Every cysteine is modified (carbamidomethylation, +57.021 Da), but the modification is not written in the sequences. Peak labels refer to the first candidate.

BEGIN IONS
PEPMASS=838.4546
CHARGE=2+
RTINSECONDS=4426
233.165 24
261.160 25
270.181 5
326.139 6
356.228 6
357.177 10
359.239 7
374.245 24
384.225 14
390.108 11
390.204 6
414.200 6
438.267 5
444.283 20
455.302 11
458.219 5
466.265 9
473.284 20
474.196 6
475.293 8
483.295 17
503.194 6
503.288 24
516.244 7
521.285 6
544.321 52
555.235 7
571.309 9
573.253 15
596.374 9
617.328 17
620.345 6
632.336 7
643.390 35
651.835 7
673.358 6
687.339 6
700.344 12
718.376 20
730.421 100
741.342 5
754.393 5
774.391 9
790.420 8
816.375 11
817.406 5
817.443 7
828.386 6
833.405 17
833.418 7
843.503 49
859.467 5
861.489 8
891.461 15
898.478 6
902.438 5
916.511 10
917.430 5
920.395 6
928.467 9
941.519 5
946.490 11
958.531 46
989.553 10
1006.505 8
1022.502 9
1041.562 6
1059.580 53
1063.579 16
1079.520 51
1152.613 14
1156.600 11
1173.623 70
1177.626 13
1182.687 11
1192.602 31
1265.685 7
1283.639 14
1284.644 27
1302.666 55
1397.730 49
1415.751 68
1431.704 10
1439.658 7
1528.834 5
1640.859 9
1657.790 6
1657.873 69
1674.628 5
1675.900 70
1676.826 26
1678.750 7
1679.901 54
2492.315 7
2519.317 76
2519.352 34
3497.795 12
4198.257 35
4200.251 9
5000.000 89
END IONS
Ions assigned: 359.239 [y3 +AIR] | 473.284 [y4 +N] | 544.321 [y5 +A] | 643.390 [y6 +V] | 730.421 [y7 +S] | 843.503 [y8 +L] | 958.531 [y9 +D] | 1059.580 [y10 +T] | 1173.623 [y11 +N] | 1302.666 [y12 +E] | 651.835 [y12^2] | 1415.751 [y13 +I] | 1528.834 [y14 +I] | 261.160 [b2 +FI] | 374.245 [b3 +I] | 503.288 [b4 +E] | 617.328 [b5 +N] | 718.376 [b6 +T] | 833.405 [b7 +D] | 946.490 [b8 +L] | 1041.562 [y10-H2O] | 521.285 [y10-H2O^2] | 1156.600 [y11-NH3] | 1284.644 [y12-H2O] | 1397.730 [y13-H2O] | 816.375 [b7-NH3] | 233.165 [a2] | 475.293 [a4] | 1675.900 [precursor] | 357.177 [int(IEN)]
Proposed peptide: FIIENTDLSVANAIR - firm, 99%
Modified residues: none | Formula: C74H122N20O24 | Mass error: +0.3 ppm | Measured neutral mass: 1674.895 Da | Residues the ladder does not order: A13-R15

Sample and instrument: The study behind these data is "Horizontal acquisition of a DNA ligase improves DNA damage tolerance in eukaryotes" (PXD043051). The specimen is from Adineta vaga. Recorded for this sample: material: whole animal soluble protein extract. The proteins were cleaved with trypsin. Instrument used: timsTOF Pro.